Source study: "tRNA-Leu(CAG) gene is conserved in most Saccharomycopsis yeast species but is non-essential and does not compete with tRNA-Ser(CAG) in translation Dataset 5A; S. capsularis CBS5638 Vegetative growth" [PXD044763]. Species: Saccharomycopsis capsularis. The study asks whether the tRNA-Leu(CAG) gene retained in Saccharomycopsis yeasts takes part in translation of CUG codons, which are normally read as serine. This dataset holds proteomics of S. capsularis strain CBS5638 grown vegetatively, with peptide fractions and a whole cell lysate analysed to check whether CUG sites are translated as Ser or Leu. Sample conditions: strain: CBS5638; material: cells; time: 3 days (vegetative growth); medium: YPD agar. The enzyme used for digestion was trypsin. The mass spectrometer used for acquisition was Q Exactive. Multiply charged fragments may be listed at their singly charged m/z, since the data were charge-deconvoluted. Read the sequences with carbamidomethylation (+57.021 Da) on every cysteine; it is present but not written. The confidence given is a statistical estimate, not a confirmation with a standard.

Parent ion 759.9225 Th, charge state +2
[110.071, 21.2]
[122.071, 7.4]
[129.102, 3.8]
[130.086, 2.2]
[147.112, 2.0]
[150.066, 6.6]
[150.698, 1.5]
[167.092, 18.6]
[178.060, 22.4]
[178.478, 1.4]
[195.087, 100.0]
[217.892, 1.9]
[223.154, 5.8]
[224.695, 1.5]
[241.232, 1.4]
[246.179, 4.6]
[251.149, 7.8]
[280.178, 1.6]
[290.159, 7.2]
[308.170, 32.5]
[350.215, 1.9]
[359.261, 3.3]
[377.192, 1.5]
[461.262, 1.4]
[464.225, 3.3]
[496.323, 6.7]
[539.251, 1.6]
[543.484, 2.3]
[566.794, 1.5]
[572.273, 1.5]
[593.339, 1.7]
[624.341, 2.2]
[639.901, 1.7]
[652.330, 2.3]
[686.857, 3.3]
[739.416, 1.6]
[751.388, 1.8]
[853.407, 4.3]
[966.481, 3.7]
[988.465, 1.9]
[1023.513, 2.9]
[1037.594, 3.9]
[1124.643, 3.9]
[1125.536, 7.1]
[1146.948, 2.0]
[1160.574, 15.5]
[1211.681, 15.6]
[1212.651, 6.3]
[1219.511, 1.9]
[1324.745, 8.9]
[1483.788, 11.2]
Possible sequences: {"GHLSSGLQSGVHIVK": 0.99}
PTMs: none; Formula: C66H111N21O20; Calculated mass: 1517.8314 Da; Cleavages seen: 10 of 14; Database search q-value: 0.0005; Source protein: Succinate--CoA ligase [ADP-forming] subunit beta, mitochondrial (DASC09_016000, A0AAV5QIG4); Residues: 81-95; Precursor neutral mass: 1517.830 Da
Assigned peaks: 195.087: b2, 308.170: b3, 110.071: immonium H, 167.092: a2, 1211.681: y12, 1160.574: b12, 1324.745: y13, 251.149: internal HL, 290.159: b3-H2O, 496.323: y4, 223.154: internal HL-CO, 246.179: y2, 1037.594: y10, 1124.643: y11, 129.102: y1-H2O, 464.225: b5-H2O, 686.857: b14 2+, 359.261: y3, 1023.513: b11, 652.330: b7, 624.341: a7, 130.086: y1-NH3, 147.112: y1, 350.215: internal VHI, 280.178: a3, 539.251: b6, 377.192: b4-H2O, 572.273: b12-NH3 2+